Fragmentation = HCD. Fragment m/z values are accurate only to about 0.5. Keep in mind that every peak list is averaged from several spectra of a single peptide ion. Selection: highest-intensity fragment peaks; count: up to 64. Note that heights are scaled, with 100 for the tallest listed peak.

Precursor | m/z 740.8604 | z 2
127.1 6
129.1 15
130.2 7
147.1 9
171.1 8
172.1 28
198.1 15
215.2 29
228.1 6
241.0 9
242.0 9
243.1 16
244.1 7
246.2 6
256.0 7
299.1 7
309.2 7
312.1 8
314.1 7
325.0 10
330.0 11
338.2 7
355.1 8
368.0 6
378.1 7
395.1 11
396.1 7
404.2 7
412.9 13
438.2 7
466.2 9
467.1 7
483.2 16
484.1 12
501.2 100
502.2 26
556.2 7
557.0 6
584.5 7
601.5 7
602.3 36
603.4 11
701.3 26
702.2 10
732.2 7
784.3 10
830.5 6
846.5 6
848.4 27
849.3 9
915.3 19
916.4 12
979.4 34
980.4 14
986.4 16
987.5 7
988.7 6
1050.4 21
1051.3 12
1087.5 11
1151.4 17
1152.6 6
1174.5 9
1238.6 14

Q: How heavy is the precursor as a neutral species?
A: 1479.706 Da; that is (m/z − 1.00728) times 2.

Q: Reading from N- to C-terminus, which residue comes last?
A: Lysine [K].

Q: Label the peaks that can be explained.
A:
147.1	y1 +K
246.2	y2 +V
404.2	y4 +GT
501.2	y5 +P
602.3	y6 +T
701.3	y7 +V
848.4	y8 +M[+15.9949]
979.4	y9 +M
1050.4	y10 +A
1151.4	y11 +T
1238.6	y12 +S
172.1	b3 +GGG
243.1	b4 +A
330.0	b5 +S
502.2	b7 +TA
129.1	y1-H2O
228.1	y2-H2O
483.2	y5-H2O
830.5	y8-H2O
312.1	b5-H2O
603.4	y6 13C
702.2	y7 13C
849.3	y8 13C
1051.3	y10 13C

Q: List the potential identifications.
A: GGGASTAMM[+15.9949]VTPGTVK, probability 90% / GGGASTAM[+15.9949]MVTPGTVK, probability 5%
The doubt is over which residue is modified.